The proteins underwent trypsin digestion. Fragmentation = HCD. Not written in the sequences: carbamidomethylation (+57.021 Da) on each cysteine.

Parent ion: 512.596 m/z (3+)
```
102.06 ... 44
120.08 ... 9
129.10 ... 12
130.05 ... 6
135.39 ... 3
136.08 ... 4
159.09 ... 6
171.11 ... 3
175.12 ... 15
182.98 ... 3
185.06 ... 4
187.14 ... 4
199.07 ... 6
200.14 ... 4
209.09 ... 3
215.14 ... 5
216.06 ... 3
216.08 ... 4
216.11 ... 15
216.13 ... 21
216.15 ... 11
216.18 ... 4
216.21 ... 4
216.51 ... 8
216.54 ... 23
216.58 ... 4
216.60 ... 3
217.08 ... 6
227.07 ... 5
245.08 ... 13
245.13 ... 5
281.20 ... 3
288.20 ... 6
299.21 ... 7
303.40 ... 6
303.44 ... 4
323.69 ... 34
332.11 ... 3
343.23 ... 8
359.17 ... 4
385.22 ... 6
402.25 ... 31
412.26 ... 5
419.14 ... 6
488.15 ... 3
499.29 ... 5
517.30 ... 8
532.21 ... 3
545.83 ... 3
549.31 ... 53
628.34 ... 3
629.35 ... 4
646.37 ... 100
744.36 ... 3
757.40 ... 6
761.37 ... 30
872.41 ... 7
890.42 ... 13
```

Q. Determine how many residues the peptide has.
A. 13 residues long.

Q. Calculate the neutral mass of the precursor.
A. Multiplying (m/z − 1.00728) by 3 gives a neutral mass of 1534.766 Da.

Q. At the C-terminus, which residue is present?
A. R = arginine.

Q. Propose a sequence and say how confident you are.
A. KTISSEDEPFNLR (secure, 99%)

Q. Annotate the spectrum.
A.
- y1, 175.12
- y2, 288.20
- y3, 402.25
- y4, 549.31
- y5, 646.37
- y5^2+, 323.69
- b3, 343.23
- b5, 517.30
- b7, 761.37
- y3-17, 385.22
- y6-18, 757.40
- b4-18, 412.26
- b5-18, 499.29
- b8-18, 872.41
- TI-28 internal, 187.14
- SE-18 internal, 199.07
- TI internal, 215.14
- SE internal, 217.08
- ED-18 internal, 227.07
- ED internal, 245.08
- PF internal, 245.13
- SED internal, 332.11
- PFN internal, 359.17
- SSED internal, 419.14
- immonium E, 102.06
- immonium F, 120.08

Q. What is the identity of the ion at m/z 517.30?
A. m/z 517.30 is labelled b5, which refers to the first 5 residues (KTISS), charge 1+.